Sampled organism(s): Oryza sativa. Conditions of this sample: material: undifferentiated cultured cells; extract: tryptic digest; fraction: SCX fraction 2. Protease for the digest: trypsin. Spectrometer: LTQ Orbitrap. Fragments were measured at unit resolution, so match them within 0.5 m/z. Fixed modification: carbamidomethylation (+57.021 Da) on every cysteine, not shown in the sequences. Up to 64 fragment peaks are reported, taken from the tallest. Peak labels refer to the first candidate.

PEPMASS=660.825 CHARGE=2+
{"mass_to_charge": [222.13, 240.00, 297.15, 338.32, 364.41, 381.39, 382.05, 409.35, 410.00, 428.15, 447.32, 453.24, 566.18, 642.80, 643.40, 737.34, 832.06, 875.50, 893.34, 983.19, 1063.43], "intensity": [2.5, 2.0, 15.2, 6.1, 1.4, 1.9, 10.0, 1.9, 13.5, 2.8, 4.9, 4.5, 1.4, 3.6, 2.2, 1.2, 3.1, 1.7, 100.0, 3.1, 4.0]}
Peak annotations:
453.24  y3 +DYR
566.18  y4 +L
893.34  y7 +PET
447.32  y7++
1063.43  y9 +GL
428.15  b4
240.00  b2-H2O
297.15  b3-H2O
410.00  b4-H2O
737.34  b7-H2O
Best match: EQGLPETLDYR (confidence 99%)
PTMs: none
Formula: C57H89N15O21
Bond coverage: 4 of 10
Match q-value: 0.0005
Neutral mass: 1319.635 Da
Residues whose order the peaks leave open: E1-Q2, G3-L4, P5-T7, D9-R11